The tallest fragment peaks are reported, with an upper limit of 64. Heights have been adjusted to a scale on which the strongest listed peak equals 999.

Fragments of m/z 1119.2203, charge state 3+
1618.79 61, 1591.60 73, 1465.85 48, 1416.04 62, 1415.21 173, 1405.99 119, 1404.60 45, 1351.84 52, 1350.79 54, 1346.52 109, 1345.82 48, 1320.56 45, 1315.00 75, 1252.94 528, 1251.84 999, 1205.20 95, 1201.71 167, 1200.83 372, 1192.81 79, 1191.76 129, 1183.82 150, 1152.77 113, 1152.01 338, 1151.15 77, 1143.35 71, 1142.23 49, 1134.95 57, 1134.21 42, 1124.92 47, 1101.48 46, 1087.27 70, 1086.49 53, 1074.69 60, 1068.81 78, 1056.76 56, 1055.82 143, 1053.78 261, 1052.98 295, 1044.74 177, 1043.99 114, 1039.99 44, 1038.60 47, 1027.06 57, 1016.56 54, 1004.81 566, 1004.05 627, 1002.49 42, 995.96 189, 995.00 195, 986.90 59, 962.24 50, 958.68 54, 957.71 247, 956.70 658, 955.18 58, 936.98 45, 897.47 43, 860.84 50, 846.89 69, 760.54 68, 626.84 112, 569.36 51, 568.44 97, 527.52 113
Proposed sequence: unidentified
Measured neutral mass: 3354.639 Da

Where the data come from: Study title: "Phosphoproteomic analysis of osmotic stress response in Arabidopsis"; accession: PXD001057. Sample from Arabidopsis thaliana. The sample: strain: Columbia-0; genotype: wild type; time: 10 d growth, 5 min treatment; medium: modified Murashige and Skoog liquid medium with 1% sucrose; extract: soluble fraction, phosphopeptides enriched by TiO2; fraction: SCX fraction 7. The measurements were made on LTQ Orbitrap. Expect fragment mass errors of up to 0.5 m/z.